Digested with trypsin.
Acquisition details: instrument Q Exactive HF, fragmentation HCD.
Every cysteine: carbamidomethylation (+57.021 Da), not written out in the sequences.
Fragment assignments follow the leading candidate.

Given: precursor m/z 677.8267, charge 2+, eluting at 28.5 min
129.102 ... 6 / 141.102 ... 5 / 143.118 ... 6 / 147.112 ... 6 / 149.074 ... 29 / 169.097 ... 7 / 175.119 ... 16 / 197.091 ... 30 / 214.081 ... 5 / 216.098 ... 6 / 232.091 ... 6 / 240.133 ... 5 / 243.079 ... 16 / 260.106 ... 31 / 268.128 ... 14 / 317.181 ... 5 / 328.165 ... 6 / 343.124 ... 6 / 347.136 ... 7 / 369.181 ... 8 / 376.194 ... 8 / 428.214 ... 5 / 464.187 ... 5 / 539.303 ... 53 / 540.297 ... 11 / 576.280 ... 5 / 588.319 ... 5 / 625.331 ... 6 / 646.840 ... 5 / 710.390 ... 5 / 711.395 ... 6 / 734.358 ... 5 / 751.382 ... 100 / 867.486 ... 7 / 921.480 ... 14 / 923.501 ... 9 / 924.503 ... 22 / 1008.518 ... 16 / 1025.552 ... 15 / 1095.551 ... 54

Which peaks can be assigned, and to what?
y1 +R (175.119), y5 (539.303), y7 +PD (751.382), y7 2+ (376.194), y9 +GI (921.480), y10 +S (1008.518), y11 +S (1095.551), b2 +MQ (260.106), b3 +S (347.136), y7-NH3 (734.358), b2-NH3 (243.079), int(SSG-H2O) (214.081), int(QS) (216.098), int(SSG) (232.091), int(PDGGH) (464.187)

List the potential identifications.
MQSSGIPDGGHIR, 0.99